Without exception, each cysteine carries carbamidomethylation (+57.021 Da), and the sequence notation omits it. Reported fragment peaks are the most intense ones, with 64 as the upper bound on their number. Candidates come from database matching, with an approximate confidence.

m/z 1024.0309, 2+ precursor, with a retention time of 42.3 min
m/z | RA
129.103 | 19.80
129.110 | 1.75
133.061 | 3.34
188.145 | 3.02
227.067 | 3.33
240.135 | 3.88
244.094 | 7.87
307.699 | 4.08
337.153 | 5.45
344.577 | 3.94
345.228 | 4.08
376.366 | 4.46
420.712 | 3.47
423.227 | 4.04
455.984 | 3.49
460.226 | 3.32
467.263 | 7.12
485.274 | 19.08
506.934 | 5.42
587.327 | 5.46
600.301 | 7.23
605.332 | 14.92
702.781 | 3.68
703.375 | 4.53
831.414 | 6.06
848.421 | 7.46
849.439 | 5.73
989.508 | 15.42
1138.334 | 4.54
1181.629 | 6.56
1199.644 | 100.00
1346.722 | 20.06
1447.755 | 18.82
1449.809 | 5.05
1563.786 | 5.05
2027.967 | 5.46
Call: DQKLDTFPLGTQTQEVAR
Probability correct: 0.90
Mods: none
Elemental formula: C88H143N25O31
Calculated mass: 2046.0382 Da
Share of listed intensity explained: 64%
Bonds covered: 8 of 17
Protein: Leucine-rich repeat-containing protein 36 (LRRC36, Q1X8D7)
Position in protein: 223-240
Taxon: Homo sapiens
Order not fixed by the main ion series: D1-Q2, K3-L4, P8-L9, G10-Q12, T13-E15, V16-R18
Ions assigned: y11 (1199.644), y12 (1346.722), b4 (485.274), y13 (1447.755), y9 (989.508), b2 (244.094), b7 (848.421), b5 (600.301), b4-H2O (467.263), y11-H2O (1181.629), y6 (703.375), y3 (345.228), b2-NH3 (227.067)

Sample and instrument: The biological source of the sample is Homo sapiens. Digestion: trypsin. MS2 fragmentation method: HCD.